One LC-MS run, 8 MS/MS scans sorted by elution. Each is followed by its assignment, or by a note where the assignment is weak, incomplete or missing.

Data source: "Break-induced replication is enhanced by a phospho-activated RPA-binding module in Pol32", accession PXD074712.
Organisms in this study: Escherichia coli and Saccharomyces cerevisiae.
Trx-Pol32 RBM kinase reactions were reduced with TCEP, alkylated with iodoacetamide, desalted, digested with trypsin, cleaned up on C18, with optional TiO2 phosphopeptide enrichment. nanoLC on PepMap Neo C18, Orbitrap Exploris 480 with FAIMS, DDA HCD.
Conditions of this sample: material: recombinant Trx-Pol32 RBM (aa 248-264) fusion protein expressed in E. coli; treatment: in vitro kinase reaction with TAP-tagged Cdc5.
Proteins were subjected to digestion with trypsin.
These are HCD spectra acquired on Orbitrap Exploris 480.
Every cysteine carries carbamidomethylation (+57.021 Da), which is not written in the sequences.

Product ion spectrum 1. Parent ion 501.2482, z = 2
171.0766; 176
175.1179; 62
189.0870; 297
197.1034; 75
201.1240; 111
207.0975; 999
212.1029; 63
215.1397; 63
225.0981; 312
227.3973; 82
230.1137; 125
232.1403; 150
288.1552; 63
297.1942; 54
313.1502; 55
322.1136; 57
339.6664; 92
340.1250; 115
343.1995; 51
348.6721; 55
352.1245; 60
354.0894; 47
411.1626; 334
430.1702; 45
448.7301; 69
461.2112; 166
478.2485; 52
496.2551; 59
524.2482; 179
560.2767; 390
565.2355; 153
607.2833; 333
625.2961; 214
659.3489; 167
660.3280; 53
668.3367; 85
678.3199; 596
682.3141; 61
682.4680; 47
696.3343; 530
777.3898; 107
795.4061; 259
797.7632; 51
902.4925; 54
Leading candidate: SHDALTAVTS
Match confidence: 99%
Other contenders: nothing close
Molecular formula: C41H68N12O17
Measured neutral mass: 1000.482 Da
Fragment annotation: y2 207.0975, b7-H2O 678.3199, b7 696.3343, b4 411.1626, b6-H2O 607.2833, b2 225.0981, y2-H2O 189.0870, b8 795.4061, b6 625.2961, b5 524.2482, b3 340.1250, int. VT 201.1240, y8 777.3898, b7-H2O^2 339.6664, a7 668.3367, a2 197.1034, b9^2 448.7301, y3-H2O 288.1552, int. LT 215.1397, a5 496.2551, b3-H2O 322.1136, b6^2 313.1502, b7^2 348.6721, y5 478.2485

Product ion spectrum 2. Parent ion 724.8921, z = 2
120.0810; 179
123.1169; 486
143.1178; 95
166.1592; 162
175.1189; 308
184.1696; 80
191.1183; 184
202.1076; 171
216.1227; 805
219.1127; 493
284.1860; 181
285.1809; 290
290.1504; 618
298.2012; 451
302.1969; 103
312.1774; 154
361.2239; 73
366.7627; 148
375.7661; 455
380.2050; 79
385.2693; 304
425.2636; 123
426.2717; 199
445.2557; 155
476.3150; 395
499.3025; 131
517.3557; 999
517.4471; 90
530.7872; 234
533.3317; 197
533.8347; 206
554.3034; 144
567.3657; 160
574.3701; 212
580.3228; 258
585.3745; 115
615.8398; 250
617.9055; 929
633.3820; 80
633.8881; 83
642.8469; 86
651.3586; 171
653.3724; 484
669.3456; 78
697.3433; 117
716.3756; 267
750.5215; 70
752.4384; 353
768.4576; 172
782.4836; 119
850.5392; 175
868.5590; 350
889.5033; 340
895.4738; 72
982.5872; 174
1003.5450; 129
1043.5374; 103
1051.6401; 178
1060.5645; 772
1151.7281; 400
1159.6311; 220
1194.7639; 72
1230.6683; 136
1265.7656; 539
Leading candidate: FAAVGNHVVELHR
Match confidence: 99%
Other contenders: nothing close
Molecular formula: C65H101N21O17
Measured neutral mass: 1447.770 Da
Fragment annotation: y9 1060.5645, b3 290.1504, b2 219.1127, y5 653.3724, y6 752.4384, y7 889.5033, y1 175.1189, precursor-NH3^2 716.3756, y10^2 580.3228, y11^2 615.8398, y9^2 530.7872, y10 1159.6311, a2 191.1183, imm(F) 120.0810, y12^2 651.3586, y7^2 445.2557, y2 312.1774, y4 554.3034, y11 1230.6683, y8 1003.5450, y3 425.2636, b7 697.3433, y9-NH3 1043.5374, y12-NH3^2 642.8469, a7 669.3456, b9 895.4738

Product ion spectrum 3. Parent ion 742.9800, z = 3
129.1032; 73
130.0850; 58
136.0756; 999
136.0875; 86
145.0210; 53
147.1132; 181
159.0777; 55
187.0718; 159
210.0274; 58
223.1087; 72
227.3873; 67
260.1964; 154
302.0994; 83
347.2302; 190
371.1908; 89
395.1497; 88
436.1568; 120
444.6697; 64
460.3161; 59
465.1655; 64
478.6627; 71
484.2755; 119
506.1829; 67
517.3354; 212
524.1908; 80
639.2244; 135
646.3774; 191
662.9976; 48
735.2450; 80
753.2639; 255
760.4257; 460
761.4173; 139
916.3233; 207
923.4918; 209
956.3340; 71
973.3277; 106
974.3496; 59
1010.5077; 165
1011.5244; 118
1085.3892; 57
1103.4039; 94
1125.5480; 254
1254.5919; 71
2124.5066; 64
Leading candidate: MDGHT[Dehydrated]DNYGEDSYNEGLSLK
Match confidence: 50%
Other contenders: MD[Dehydrated]GHTDNYGEDSYNEGLSLK - 35%
Measured neutral mass: 2225.918 Da
Fragment annotation for the leading candidate: imm(Y) 136.0756, y7 760.4257, b7 753.2639, y10 1125.5480, y5 517.3354, y8 923.4918, b8 916.3233, y6 646.3774, y3 347.2302, y1 147.1132, y9 1010.5077, int. GE 187.0718, y2 260.1964, b6 639.2244, b9 973.3277, int. GED 302.0994, b7-H2O 735.2450, b5 524.1908, y1-H2O 129.1032, b9-NH3^2 478.6627, b9-NH3 956.3340, y11 1254.5919, b5-H2O 506.1829, int. YGED 465.1655, y4 460.3161, y1-NH3 130.0850, int. GE-CO 159.0777

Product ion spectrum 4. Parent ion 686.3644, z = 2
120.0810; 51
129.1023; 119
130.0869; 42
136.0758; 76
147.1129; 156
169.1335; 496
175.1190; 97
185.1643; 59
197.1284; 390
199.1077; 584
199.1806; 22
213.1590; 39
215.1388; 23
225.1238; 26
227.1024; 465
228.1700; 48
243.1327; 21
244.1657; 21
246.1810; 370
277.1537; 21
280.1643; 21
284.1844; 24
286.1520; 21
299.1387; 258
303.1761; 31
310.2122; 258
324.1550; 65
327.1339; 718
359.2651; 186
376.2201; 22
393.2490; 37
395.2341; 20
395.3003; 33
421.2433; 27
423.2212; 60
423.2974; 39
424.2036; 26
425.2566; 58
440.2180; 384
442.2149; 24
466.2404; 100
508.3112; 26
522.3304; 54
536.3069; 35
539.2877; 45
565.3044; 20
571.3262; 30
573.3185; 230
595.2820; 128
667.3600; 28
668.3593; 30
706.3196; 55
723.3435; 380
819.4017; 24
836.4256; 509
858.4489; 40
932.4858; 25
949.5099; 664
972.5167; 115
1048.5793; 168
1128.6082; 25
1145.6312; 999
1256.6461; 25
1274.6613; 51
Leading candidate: PEPVLLQEYQR
Match confidence: 99%
Other contenders: nothing close
Molecular formula: C62H98N16O19
Measured neutral mass: 1370.714 Da
Fragment annotation: y9 1145.6312, y7 949.5099, a2 199.1077, y6 836.4256, int. PV-CO 169.1335, b2 227.1024, int. PV 197.1284, y5 723.3435, int. PVL 310.2122, y9^2 573.3185, y8 1048.5793, y4 595.2820, y3 466.2404, y1 175.1190, imm(Y) 136.0758, b3 324.1550, b4 423.2212, int. VL-CO 185.1643, y5-NH3 706.3196, y10 1274.6613, int. PVLL 423.2974, int. VL 213.1590, b5 536.3069, y2 303.1761, a5 508.3112, y9-NH3 1128.6082, y7-NH3 932.4858, y6-NH3 819.4017, y2-NH3 286.1520

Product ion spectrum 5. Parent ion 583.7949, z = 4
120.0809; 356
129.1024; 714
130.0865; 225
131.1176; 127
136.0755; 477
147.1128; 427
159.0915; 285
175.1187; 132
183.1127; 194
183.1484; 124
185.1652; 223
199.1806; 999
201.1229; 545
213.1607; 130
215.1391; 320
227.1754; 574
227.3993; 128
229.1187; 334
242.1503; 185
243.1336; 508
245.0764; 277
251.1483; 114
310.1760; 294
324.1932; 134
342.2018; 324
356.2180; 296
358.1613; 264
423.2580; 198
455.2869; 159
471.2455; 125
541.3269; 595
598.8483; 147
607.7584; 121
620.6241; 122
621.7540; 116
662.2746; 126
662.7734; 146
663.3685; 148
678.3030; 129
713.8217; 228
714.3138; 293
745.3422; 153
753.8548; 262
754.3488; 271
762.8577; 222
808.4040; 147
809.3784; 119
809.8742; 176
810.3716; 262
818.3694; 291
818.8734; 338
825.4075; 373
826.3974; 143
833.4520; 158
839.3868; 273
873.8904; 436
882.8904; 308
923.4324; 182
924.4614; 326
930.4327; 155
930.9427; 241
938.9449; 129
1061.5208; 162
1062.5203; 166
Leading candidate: ILEVLQEPDN[Ammonia-loss]HHVSAEDLYK
Match confidence: 25%
Other contenders: ILEVLQ[Ammonia-loss]EPDNHHVSAEDLYK - 10%
Measured neutral mass: 2331.150 Da
Fragment annotation for the leading candidate: a2 199.1806, y1-H2O 129.1024, b2 227.1754, imm(Y) 136.0755, y15-H2O^2 873.8904, y1 147.1128, y7 825.4075, y14^2 818.8734, y8 924.4614, int. LEV 342.2018, y15^2 882.8904, b3 356.2180, y2 310.1760, y13^2 754.3488, int. EDL 358.1613, y14-H2O^2 isotope 810.3716, y16-H2O^2 isotope 930.9427, y1-NH3 130.0865, y3 423.2580, y14-H2O^2 809.8742, y9 isotope 1062.5203, y9 1061.5208, b4 455.2869, y16-H2O^2 930.4327, y13-H2O^2 745.3422, int. LEV-H2O 324.1932

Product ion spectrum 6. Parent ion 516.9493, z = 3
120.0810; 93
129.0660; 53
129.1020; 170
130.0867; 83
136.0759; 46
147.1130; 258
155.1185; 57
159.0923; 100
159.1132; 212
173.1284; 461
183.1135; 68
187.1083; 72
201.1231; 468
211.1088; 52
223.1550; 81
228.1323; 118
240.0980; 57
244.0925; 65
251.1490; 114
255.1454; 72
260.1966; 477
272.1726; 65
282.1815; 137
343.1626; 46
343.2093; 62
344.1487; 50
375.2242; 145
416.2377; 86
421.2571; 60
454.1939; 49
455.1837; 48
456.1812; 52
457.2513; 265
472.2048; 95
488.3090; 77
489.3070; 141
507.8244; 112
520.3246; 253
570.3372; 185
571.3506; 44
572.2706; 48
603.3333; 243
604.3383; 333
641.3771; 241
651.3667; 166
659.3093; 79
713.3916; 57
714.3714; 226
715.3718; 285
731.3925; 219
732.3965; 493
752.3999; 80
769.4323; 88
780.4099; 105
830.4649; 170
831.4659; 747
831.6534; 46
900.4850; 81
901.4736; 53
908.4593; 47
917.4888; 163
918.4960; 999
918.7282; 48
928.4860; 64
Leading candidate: HILGVMEQAINAPR
Match confidence: 99%
Other contenders: nothing close
Molecular formula: C67H113N21O19S
Measured neutral mass: 1547.826 Da
Fragment annotation: y4 457.2513, b5 520.3246, y6 641.3771, y5 570.3372, b6 651.3667, b2 251.1490, b7 780.4099, y7 769.4323, a2 223.1550, y7-NH3 752.3999, y2-NH3 255.1454, y2 272.1726, y3 343.2093, b4 421.2571, b8 908.4593

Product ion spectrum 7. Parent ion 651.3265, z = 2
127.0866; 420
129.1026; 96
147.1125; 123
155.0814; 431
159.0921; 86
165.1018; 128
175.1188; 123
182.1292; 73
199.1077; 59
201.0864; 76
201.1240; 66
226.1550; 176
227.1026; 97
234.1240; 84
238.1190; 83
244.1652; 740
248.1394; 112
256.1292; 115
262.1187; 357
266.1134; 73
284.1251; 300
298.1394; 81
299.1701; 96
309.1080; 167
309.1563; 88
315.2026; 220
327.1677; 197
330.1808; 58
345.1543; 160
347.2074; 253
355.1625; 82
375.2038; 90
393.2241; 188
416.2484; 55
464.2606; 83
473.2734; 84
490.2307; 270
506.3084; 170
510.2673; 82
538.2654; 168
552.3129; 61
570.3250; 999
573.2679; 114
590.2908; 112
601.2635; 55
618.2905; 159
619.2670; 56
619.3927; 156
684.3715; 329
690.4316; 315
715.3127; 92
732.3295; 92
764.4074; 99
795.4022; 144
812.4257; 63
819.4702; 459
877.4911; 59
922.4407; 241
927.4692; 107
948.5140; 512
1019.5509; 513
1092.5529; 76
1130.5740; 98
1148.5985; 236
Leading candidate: LNFDQNPGTAPK
Match confidence: 75%
Other contenders: nothing close
Measured neutral mass: 1300.638 Da
Fragment annotation: y6 570.3250, y2 244.1652, y7 684.3715, b4 490.2307, a3 347.2074, y3 315.2026, int. PGTA 327.1677, y2-H2O 226.1550, b5 618.2905, y8-NH3 795.4022, y1 147.1125, int. PGT 256.1292, a5 590.2908, y9 927.4692, y1-H2O 129.1026, b6 732.3295, b6-NH3 715.3127, b3 375.2038, y5 473.2734, int. PGT-H2O 238.1190, y8 812.4257, y6-H2O 552.3129, b5-NH3 601.2635, y4 416.2484

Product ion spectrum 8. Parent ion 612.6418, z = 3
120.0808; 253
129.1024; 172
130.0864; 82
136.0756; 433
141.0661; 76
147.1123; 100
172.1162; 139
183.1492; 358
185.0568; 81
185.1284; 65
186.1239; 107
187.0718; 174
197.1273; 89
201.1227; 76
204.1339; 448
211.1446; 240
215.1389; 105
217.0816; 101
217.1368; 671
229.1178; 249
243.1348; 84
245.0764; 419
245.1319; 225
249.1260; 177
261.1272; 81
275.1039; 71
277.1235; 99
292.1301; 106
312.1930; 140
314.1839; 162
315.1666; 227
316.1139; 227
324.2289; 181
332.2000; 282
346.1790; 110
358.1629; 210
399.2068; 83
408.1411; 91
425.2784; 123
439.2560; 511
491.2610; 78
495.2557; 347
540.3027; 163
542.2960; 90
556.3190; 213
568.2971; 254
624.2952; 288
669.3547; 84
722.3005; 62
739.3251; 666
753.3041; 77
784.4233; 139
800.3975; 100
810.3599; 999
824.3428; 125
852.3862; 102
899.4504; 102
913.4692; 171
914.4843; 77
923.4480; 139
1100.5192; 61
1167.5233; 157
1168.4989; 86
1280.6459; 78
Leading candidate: MITPILDEIADEYQGK
Match confidence: 75%
Other contenders: nothing close
Measured neutral mass: 1834.904 Da
Fragment annotation: y7 810.3599, a2 217.1368, y6 739.3251, int. PILD 439.2560, y2 204.1339, imm(Y) 136.0756, int. DE 245.0764, int. PI-CO 183.1492, y4 495.2557, y5 624.2952, int. PILDE 568.2971, int. LD 229.1178, int. PI 211.1446, y3-NH3 315.1666, int. ADE 316.1139, b2 245.1319, b5 556.3190, int. LDE 358.1629, int. PIL 324.2289, int. AD 187.0718, y1-H2O 129.1024, b8 913.4692, y3-H2O 314.1839, y10 1167.5233, int. ITP 312.1930, y8 923.4480, b7 784.4233, int. ITPI 425.2784, b3 346.1790, y2-H2O 186.1239, int. YQ 292.1301, int. IT 215.1389, int. DE-CO 217.0816, y1 147.1123, int. DEY 408.1411, int. IT-H2O 197.1273, int. EI 243.1348, y1-NH3 130.0864, int. LD-CO 201.1227, int. IA 185.1284, y6-NH3 722.3005